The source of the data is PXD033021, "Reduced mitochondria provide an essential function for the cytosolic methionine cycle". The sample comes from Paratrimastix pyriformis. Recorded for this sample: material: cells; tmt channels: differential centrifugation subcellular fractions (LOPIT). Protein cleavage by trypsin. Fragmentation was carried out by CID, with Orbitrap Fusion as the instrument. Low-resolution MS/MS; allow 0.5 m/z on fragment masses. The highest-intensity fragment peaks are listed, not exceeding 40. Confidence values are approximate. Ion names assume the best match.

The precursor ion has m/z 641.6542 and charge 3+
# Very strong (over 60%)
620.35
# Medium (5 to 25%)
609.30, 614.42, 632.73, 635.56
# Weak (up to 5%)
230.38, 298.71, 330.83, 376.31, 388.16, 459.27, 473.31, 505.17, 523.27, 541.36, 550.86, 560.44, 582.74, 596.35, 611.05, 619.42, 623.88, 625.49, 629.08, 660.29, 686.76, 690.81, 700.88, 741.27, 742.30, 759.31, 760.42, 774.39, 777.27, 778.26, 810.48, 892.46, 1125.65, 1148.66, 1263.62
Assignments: [(376.31, "y1"), (523.27, "y2"), (330.83, "y3 2+"), (388.16, "y4 2+"), (582.74, "y7 2+"), (759.31, "b5"), (1263.62, "b9"), (700.88, "b10 2+"), (774.39, "b11 2+"), (505.17, "y2-H2O"), (609.30, "y8-H2O 2+"), (760.42, "b5 13C")]
Candidate sequences:
1. (tmt)-NWGTAPYEDHM(ox)K(tmt) | probable, 90%
Modifications: a TMT 6/10/11-plex tag on the N-terminus, oxidation on M11 and a TMT 6/10/11-plex tag on K12
Molecular formula: C80[13C]8H129N19[15N]2O25S
Monoisotopic mass: 1921.9398 Da
Precursor error: +0.5 ppm
Intensity explained: 23%
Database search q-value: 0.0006
Protein's organism: Paratrimastix pyriformis